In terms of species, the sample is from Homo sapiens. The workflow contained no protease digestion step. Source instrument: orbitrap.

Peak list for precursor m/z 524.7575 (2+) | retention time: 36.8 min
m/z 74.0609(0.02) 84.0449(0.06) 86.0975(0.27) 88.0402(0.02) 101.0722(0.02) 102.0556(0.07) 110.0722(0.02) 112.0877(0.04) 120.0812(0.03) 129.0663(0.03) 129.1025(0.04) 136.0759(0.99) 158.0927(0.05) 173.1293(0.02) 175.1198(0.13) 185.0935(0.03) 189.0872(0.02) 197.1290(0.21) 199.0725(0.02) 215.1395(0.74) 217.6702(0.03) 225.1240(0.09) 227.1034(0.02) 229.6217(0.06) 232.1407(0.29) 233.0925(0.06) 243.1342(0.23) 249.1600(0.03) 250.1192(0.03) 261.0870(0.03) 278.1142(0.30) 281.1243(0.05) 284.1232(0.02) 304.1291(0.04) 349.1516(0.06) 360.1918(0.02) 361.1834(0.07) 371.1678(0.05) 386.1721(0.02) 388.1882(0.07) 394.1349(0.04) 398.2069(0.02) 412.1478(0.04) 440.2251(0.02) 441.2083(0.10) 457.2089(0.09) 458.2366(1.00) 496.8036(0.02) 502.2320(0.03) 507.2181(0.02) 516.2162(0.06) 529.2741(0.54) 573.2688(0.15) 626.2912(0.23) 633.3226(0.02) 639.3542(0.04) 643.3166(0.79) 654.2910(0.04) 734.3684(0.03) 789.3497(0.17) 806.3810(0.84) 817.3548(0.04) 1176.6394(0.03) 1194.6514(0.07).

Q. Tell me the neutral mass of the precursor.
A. M = (m/z − 1.00728) × 2 = 1047.500 Da.

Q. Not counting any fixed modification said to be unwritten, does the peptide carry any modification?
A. Negative.

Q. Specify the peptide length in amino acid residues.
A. The peptide is 9 residues long.

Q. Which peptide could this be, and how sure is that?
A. ELYNAPEGR
How sure: 99%

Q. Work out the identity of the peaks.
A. 458.2366 y4, 136.0759 Y immonium, 806.3810 y7, 643.3166 y6, 215.1395 a2, 529.2741 y5, 278.1142 int YN, 232.1407 y2, 86.0975 L/I immonium, 243.1342 b2, 626.2912 y6-NH3, 789.3497 y7-NH3, 573.2688 b5-H2O, 175.1198 y1, 441.2083 y4-NH3, 225.1240 b2-H2O, 388.1882 b3-H2O, 361.1834 y3, 102.0556 a1, 349.1516 int YNA, 84.0449 E-H2O immonium, 229.6217 y4++, 158.0927 y1-NH3, 112.0877 R-NH3 immonium, 250.1192 int YN-CO, 502.2320 b4-H2O, 440.2251 y4-H2O, 227.1034 int PE, 284.1232 int PEG

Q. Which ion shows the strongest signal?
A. The peak at m/z 458.2366 comes from y4, that is, the last 4 residues (PEGR), charge 1+.

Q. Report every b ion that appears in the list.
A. b2.